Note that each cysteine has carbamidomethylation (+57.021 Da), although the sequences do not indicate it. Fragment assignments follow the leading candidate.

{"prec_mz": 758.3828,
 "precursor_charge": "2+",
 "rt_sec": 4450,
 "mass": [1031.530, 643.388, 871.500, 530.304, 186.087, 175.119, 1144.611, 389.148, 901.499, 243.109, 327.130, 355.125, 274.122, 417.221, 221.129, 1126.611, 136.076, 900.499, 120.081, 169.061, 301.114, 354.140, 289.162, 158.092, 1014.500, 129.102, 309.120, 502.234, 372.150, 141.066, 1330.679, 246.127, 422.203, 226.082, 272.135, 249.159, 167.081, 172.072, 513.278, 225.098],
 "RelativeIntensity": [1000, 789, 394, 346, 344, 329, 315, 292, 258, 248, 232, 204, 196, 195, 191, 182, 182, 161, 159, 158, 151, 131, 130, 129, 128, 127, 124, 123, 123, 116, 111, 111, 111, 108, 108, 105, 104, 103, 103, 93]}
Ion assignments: 175.119 y1+ +R; 289.162 y2+ +N; 417.221 y3+ +Q; 530.304 y4+ +L; 643.388 y5+ +I; 871.500 y7+ +LD; 1031.530 y8+ +C; 1144.611 y9+ +I; 1330.679 y11+ +GE; 186.087 b2+ +AN; 243.109 b3+ +G; 372.150 b4+ +E; 272.135 y2-NH3+; 513.278 y4-NH3+; 1014.500 y8-NH3+; 1126.611 y9-H2O+; 169.061 b2-NH3+; 225.098 b3-H2O+; 226.082 b3-NH3+; 354.140 b4-H2O+; 355.125 b4-NH3+; 158.092 a2+; 172.072 internal NG; 246.127 internal IC-CO; 274.122 internal IC; 301.114 internal NGE; 389.148 internal CLD; 502.234 internal ICLD
Plausible peptides:
1. ANGEICLDILQNR (0.99)
Modifications: only the fixed ones; Precursor error: -0.1 ppm; Bonds covered: 10 of 12; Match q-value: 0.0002; Protein: Ubiquitin-conjugating enzyme E2 2 (RAD6, P06104); Taxon: Saccharomyces cerevisiae

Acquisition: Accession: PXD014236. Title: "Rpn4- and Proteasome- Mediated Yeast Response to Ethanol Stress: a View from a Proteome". Derived from Saccharomyces cerevisiae. Baker's yeast strains (wild type, RPN4 deletion, and reduced-proteasome PRE1 promoter mutant) were exposed briefly to ethanol. The proteomes were compared to see how the ubiquitin-proteasome system and Rpn4 shape the ethanol stress response. Sample details: medium: YPD. Proteolysis: trypsin. These spectra were measured on Q Exactive HF.